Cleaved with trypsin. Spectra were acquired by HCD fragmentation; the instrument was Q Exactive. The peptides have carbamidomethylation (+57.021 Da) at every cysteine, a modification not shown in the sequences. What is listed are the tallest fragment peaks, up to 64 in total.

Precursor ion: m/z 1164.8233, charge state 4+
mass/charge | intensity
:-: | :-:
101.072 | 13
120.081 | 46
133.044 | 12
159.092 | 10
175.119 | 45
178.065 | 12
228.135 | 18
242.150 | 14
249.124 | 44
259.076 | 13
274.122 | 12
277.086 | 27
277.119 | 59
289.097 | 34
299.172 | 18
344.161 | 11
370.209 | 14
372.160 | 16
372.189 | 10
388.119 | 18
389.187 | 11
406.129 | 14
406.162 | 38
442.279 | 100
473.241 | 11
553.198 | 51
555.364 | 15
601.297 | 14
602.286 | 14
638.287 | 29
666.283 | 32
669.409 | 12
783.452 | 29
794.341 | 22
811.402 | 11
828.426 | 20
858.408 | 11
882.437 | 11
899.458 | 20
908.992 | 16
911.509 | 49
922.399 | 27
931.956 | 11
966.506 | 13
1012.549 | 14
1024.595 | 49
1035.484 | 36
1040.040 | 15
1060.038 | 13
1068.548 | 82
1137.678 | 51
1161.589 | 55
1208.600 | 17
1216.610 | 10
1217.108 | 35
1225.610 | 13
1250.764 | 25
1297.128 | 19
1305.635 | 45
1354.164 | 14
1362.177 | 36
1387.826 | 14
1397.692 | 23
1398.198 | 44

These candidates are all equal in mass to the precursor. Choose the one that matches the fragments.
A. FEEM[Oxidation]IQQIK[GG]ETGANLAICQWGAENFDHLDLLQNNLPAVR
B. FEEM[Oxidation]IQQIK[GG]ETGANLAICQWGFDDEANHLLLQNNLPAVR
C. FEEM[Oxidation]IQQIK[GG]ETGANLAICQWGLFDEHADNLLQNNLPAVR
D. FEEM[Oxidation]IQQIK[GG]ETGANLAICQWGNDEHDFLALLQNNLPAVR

B.

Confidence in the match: very strong, 99%
Marked peaks:
y1 175.119
y4 442.279
y5 555.364
y6 669.409
y7 783.452
y8 911.509
y9 1024.595
y10 1137.678
y11 1250.764
y12 1387.826
y16++ 908.992
y17++ 966.506
y18++ 1040.040
y19++ 1068.548
y20++ 1161.589
y21++ 1225.610
y22++ 1305.635
y23++ 1362.177
y24++ 1397.692
b2 277.119
b3 406.162
b4 553.198
b5 666.283
b6 794.341
b7 922.399
b8 1035.484
b15++ 931.956
y19-NH3++ 1060.038
y21-H2O++ 1216.610
y21-NH3++ 1217.108
y22-NH3++ 1297.128
b5-CH4SO 602.286
b7-CH4SO 858.408
a2 249.124
a5 638.287
internal NL 228.135
internal IQ 242.150
internal EM[Oxidation]-H2O 259.076
internal IC 274.122
internal EM[Oxidation] 277.086
internal CQ 289.097
internal ANL 299.172
internal IQQ 370.209
internal K[GG]E 372.189
internal EEM[Oxidation]-H2O 388.119
internal M[Oxidation]IQ 389.187
internal EEM[Oxidation] 406.129
internal K[GG]ET 473.241
imm Q 101.072
imm F 120.081
imm C(cam) 133.044
imm W 159.092
y24++ M+1 1398.198